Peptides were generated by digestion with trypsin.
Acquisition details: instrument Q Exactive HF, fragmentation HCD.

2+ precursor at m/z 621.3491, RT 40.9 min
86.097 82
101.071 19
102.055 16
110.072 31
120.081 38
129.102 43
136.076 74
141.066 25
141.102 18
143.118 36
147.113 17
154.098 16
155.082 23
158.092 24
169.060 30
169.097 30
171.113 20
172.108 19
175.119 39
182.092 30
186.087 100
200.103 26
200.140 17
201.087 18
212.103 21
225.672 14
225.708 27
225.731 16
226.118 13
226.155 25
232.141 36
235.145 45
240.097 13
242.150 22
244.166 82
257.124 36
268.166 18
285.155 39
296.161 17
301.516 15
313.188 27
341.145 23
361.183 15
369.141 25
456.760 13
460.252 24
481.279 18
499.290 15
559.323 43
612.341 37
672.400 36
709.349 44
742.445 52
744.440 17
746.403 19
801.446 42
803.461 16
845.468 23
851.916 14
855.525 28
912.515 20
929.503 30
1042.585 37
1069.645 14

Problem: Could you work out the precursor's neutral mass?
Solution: Result 1240.684 Da; calc: (m/z − 1.00728) × 2.

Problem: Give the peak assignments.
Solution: y1 +R (175.119), y2 +G (232.141), y3 +E (361.183), y4 +V (460.252), y5 +V (559.323), y6 +L (672.400), y7 +E (801.446), y8 +Q (929.503), y9 +L (1042.585), b2 +QA (200.103), b3 +L (313.188), y1-NH3 (158.092), b2-H2O (182.092), b3-NH3 (296.161), a1 (101.071), a2 (172.108), p-H2O²⁺ (612.341), L/I immonium (86.097), E immonium (102.055)

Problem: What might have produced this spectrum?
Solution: QALQELVVEGR [99%]

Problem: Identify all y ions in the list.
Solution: y1, y2, y3, y4, y5, y6, y7, y8 and y9.

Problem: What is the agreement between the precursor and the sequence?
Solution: The error is +4.9 ppm relative to the theoretical m/z of 621.3461.